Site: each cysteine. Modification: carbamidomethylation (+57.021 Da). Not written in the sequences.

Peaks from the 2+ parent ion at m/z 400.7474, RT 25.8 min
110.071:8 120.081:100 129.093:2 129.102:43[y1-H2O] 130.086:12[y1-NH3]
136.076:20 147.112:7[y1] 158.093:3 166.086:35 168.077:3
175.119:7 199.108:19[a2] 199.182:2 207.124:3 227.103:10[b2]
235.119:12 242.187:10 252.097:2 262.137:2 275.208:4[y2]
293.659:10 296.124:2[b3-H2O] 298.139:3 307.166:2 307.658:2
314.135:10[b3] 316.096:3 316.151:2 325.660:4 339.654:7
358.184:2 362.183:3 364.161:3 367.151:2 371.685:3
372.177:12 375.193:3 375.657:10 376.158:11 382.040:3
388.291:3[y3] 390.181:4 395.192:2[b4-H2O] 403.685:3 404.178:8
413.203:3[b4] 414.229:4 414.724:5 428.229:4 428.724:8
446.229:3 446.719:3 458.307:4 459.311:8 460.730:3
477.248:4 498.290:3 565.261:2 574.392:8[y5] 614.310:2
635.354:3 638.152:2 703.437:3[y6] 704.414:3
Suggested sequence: PESVLKK (almost certain, 99%)
Formula: C36H65N9O11
Calculated mass: 799.4804 Da
Mass error: -0.1 ppm
Share of listed intensity explained: 25%
Cleavages seen: 6 of 6
Peptide ends: one end was not made by the enzyme

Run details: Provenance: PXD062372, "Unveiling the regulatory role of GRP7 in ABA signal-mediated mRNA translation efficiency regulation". The sample derives from Arabidopsis thaliana. Enzyme used for proteolysis: trypsin. These are HCD spectra.